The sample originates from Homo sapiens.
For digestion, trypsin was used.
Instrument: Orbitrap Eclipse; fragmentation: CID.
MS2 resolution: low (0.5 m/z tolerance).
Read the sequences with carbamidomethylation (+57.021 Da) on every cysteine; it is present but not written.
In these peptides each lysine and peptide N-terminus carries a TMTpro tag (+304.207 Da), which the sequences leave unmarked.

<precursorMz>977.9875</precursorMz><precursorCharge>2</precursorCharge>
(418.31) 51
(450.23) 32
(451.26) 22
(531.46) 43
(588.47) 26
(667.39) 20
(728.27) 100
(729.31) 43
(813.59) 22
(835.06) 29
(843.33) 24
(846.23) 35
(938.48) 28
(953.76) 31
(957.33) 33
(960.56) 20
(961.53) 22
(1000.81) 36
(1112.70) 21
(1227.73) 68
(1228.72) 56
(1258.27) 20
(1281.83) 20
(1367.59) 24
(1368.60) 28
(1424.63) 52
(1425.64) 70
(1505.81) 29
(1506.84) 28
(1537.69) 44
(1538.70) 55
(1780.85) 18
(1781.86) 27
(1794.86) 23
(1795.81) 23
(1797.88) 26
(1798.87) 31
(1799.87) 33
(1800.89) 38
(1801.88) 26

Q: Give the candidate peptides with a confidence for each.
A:
1. LLGPQWLDYDCDR | 99%

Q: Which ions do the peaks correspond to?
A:
418.31  b1
450.23  y3
531.46  b2
588.47  b3
667.39  b4-H2O
728.27  y5
729.31  y5 iso1
813.59  b5
843.33  y6
938.48  y7-H2O
1112.70  b7
1227.73  b8
1228.72  b8 iso1
1367.59  y10
1424.63  y11
1505.81  b10
1506.84  b10 iso1
1537.69  y12
1780.85  b12

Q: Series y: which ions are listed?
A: y3, y5, y6, y10, y11 and y12.

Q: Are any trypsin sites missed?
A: No missed cleavages.

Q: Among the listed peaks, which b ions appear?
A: b1, b2, b3, b5, b7, b8, b10 and b12.

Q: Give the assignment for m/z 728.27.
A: m/z 728.27 corresponds to y5, i.e. the last 5 residues (YDCDR), charge 1+.